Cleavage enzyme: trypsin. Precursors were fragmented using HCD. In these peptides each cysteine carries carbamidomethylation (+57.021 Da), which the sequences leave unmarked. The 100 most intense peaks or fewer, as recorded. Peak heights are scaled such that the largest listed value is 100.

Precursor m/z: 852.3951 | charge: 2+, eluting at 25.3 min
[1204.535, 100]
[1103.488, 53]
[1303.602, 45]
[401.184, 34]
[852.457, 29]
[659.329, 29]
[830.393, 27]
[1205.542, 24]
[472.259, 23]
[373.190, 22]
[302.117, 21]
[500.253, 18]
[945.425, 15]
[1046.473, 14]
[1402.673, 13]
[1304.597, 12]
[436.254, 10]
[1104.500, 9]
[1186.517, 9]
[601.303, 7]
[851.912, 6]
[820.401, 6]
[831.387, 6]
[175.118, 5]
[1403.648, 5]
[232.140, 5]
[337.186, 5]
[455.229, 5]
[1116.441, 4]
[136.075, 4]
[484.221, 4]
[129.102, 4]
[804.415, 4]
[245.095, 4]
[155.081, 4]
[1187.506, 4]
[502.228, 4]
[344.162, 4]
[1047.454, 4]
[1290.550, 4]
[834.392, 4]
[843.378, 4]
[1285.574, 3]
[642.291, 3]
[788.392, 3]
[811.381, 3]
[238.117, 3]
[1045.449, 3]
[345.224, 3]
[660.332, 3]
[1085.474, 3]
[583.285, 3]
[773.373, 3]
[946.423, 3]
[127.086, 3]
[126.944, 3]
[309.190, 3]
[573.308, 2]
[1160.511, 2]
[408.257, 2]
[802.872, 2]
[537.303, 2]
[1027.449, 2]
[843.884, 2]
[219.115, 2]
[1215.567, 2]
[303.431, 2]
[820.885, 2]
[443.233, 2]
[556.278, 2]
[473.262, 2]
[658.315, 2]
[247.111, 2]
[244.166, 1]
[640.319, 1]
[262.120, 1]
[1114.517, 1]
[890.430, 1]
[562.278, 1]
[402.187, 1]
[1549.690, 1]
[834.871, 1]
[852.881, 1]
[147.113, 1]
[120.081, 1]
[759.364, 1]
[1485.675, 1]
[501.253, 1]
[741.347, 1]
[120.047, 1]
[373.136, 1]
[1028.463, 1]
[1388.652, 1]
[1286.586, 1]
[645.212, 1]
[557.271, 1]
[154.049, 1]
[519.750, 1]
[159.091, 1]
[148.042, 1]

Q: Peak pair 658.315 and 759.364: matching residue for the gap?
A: Gap: 101.049 | Match: threonine (T) | Residue mass: 101.048

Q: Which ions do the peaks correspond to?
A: y1 +R 175.12, y2 +G 232.14, y3 +L 345.22, y5 +GC 562.28, y6 +P 659.33, y7 +N 773.37, y8 +G 830.39, y9 +D 945.43, y10 +T 1046.47, y11 +G 1103.49, y12 +T 1204.54, y13 +V 1303.60, y14 +V 1402.67, y15 +M(ox) 1549.69, b2 +GP 155.08, b3 +M(ox) 302.12, b4 +V 401.18, b5 +V 500.25, b6 +T 601.30, b7 +G 658.32, b8 +T 759.36, b11 +DGN 1045.45, y11-H2O 1085.47, y12-H2O 1186.52, b3-CH4SO 238.12, b4-CH4SO 337.19, b5-CH4SO 436.25, b6-CH4SO 537.30, b6-H2O 583.29, b7-H2O 640.32, b11-H2O 1027.45, a2 127.09, a4 373.19, a5 472.26, a6 573.31, precursor-CH4SO++ 820.40, precursor-H2O++ 843.38, internal M(ox)V-CO 219.12, internal PM(ox) 245.10, internal M(ox)V 247.11, internal PM(ox)V 344.16, internal PM(ox)VV 443.23, b4 13C 402.19, a5 13C 473.26, b5 13C 501.25, y6 13C 660.33, precursor-H2O++ 13C 843.88, y9 13C 946.42, y11 13C 1104.50, y12 13C 1205.54, y13 13C 1304.60

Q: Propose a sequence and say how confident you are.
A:
  GPM(ox)VVTGTDGNPGCLGR [99%]

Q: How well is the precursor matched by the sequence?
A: Expected m/z 852.3956; deviation -0.6 ppm.

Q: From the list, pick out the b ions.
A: b2, b3, b4, b5, b6, b7, b8 and b11.

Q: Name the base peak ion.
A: For m/z 1204.535, the assignment is y12: the last 12 residues (TGTDGNPGCLGR), charge 1+.

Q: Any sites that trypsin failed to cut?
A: None.